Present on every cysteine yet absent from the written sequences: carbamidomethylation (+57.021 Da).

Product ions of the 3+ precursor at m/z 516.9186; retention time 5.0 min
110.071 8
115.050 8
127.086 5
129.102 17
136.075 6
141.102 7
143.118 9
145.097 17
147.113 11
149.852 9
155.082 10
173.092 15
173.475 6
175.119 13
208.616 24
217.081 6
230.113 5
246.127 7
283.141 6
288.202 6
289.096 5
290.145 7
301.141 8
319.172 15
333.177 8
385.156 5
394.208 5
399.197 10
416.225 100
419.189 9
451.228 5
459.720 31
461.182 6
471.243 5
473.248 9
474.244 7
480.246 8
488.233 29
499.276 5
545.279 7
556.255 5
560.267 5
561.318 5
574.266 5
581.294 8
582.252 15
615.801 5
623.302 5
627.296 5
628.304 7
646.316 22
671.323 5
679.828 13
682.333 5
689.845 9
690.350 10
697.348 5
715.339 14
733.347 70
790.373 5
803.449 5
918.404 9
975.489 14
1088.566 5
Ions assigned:
- 175.119: y1
- 319.172: y3
- 416.225: y4
- 208.616: y4 2+
- 646.316: y6
- 733.347: y7
- 975.489: y8
- 1088.566: y9
- 173.092: b2
- 461.182: b4
- 574.266: b5
- 399.197: y4-NH3
- 628.304: y6-H2O
- 715.339: y7-H2O
- 679.828: y11-H2O 2+
- 155.082: b2-H2O
- 283.141: b3-H2O
- 556.255: b5-H2O
- 145.097: a2
- 217.081: SE internal
- 230.113: TQ internal
- 289.096: QC internal
- 560.267: K[+114.0429]SET internal
Putative peptide: ATQCLK[+114.0429]SETPGSR (0.99)
Modifications: a diglycine remnant of ubiquitin on K6 | Formula: C61H105N21O24S | Theoretical neutral mass: 1547.7362 Da | Intensity explained: 53% | Backbone bonds with an ion: 8 of 12 | From protein: Protein transport protein Sec16B (Sec16b, Q91XT4) | Protein positions: 341-353 | Protein's organism: Mus musculus | Measured neutral mass: 1547.734 Da | Residues whose order the peaks leave open: A1-T2, Q3-C4, E8-T9, G11-S12

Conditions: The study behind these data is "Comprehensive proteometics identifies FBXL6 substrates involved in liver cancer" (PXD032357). The sample comes from Mus musculus. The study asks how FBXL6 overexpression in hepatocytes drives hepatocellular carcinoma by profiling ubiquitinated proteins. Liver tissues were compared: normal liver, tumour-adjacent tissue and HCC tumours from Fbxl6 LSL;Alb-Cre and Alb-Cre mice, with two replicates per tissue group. Conditions of this sample: material: liver tissue; health: hepatocellular carcinoma. Proteins were proteolysed with trypsin. Instrument = Orbitrap Fusion; fragmentation = HCD.